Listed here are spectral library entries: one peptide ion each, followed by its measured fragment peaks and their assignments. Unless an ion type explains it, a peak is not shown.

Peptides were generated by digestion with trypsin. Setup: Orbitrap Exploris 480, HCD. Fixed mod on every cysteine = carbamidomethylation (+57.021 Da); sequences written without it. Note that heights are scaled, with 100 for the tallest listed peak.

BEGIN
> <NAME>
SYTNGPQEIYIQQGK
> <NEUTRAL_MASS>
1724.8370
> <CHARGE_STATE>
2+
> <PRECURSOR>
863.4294
| m/z | intensità (%) | assegnazione |
| :--- | :--- | :--- |
| 101.071 | 40 | imm. Q |
| 102.055 | 19 | imm. E |
| 129.103 | 50 | y1-18 |
| 136.076 | 23 | imm. Y |
| 147.113 | 19 | y1 |
| 204.134 | 49 | y2 |
| 216.098 | 36 | int TN |
| 223.108 | 90 | a2 |
| 251.103 | 55 | b2 |
| 315.167 | 17 | y3-17 |
| 332.193 | 41 | y3 |
| 352.151 | 20 | b3 |
| 442.242 | 22 | y4-18 |
| 443.229 | 33 | y4-17 |
| 460.253 | 62 | y4 |
| 573.337 | 48 | y5 |
| 602.325 | 32 | y10(2+) |
| 736.401 | 100 | y6 |
| 849.487 | 47 | y7 |
| 978.528 | 41 | y8 |
| 1203.640 | 56 | y10 |
| 1260.664 | 56 | y11 |
| 1374.709 | 19 | y12 |
END
ID confidence: 99%

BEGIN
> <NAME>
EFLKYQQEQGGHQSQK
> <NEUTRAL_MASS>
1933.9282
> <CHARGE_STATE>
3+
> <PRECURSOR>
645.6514
| m/z | intensità (%) | assegnazione |
| :--- | :--- | :--- |
| 101.071 | 19 | imm. Q |
| 102.055 | 41 | a1 |
| 110.072 | 15 | imm. H |
| 120.081 | 9 | imm. F |
| 129.103 | 100 | y1-18 |
| 130.087 | 9 | y1-17 |
| 136.076 | 10 | imm. Y |
| 147.113 | 13 | y1 |
| 249.124 | 25 | a2 |
| 277.119 | 14 | b2 |
| 500.288 | 12 | b4-18 |
| 518.298 | 8 | b4 |
| 619.288 | 9 | y11-17(2+) |
| 627.328 | 12 | y5 |
| 639.646 | 37 | precursor-18(3+) |
| 639.982 | 48 | precursor-18(3+) M+1 |
| 684.345 | 8 | y6 |
| 709.327 | 17 | y12(2+) |
| 741.366 | 22 | y7 |
| 773.375 | 19 | y13(2+) |
| 791.417 | 9 | b6-18 |
| 829.915 | 17 | y14(2+) |
| 852.396 | 11 | y8-17 |
| 869.426 | 9 | y8 |
| 919.474 | 10 | b7-18 |
END
ID confidence: 99%